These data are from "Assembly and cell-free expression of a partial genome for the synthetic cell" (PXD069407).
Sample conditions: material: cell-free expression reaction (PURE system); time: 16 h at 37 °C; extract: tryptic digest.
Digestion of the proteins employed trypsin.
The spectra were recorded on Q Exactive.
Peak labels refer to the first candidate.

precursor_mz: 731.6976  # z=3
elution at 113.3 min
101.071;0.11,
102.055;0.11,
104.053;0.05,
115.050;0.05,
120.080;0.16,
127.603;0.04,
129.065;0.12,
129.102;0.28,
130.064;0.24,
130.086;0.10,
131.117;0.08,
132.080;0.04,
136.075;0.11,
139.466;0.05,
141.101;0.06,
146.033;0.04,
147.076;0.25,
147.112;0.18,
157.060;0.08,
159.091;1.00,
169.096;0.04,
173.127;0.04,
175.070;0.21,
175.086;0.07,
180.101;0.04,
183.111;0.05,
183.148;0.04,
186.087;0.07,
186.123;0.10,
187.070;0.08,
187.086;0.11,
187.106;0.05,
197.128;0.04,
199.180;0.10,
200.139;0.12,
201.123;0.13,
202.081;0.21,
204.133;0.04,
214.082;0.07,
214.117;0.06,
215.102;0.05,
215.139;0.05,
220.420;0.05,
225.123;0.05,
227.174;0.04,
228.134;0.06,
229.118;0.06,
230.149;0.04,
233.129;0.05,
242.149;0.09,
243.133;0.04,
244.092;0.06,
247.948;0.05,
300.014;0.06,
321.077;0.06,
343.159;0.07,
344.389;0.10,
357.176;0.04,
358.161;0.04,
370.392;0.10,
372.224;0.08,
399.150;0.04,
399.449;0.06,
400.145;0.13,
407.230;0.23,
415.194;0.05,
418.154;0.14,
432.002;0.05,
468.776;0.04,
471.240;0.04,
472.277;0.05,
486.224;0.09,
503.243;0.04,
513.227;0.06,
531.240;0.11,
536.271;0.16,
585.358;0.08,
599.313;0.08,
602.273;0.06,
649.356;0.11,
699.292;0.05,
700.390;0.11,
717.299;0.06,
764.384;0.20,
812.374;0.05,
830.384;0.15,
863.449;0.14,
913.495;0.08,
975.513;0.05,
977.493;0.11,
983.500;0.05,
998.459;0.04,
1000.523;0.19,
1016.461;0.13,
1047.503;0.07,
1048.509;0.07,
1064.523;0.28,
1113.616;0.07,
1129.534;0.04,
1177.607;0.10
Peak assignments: {"147.11": "y1", "407.23": "y3", "536.27": "y4", "649.36": "y5", "764.38": "y6", "863.45": "y7", "977.49": "y8", "1064.52": "y9", "1177.61": "y10", "175.07": "b2", "418.15": "b5", "531.24": "b6", "602.27": "b7", "717.30": "b8", "830.38": "b9", "1016.46": "b10", "129.10": "y1-H2O", "130.09": "y1-NH3", "230.15": "y2-CH4SO", "472.28": "y4-CH4SO", "585.36": "y5-CH4SO", "913.50": "y8-CH4SO", "1000.52": "y9-CH4SO", "1047.50": "y9-NH3", "157.06": "b2-H2O", "214.08": "b3-H2O", "400.15": "b5-H2O", "513.23": "b6-H2O", "699.29": "b8-H2O", "812.37": "b9-H2O", "998.46": "b10-H2O", "147.08": "a2", "503.24": "a6", "115.05": "internal-GG", "173.13": "internal-LS-CO", "183.11": "internal-LS-H2O", "186.12": "internal-NV-CO", "187.07": "internal-GE", "187.11": "internal-VD-CO", "201.12": "internal-LS", "202.08": "internal-SN", "214.12": "internal-NV", "215.10": "internal-VD", "215.14": "internal-EI-CO", "225.12": "internal-EI-H2O", "229.12": "internal-DL", "243.13": "internal-EI", "244.09": "internal-GGE", "357.18": "internal-GGEI", "358.16": "internal-DLE", "415.19": "internal-DLW", "471.24": "internal-DLEL", "102.06": "immonium E", "104.05": "immonium M", "159.09": "immonium W", "1048.51": "y9-NH3 isotope"}
Putative peptide: SSGGEIADLWLSNVDLELM[+15.9949]K
Posterior probability: 99%
Mods: oxidation on M19
Elemental formula: C95H153N23O34S
Precursor error: +1.8 ppm
Share of listed intensity explained: 67%
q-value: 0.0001
Neutral mass: 2192.071 Da
Order not shown by the fragments: G3-E5, L18-M19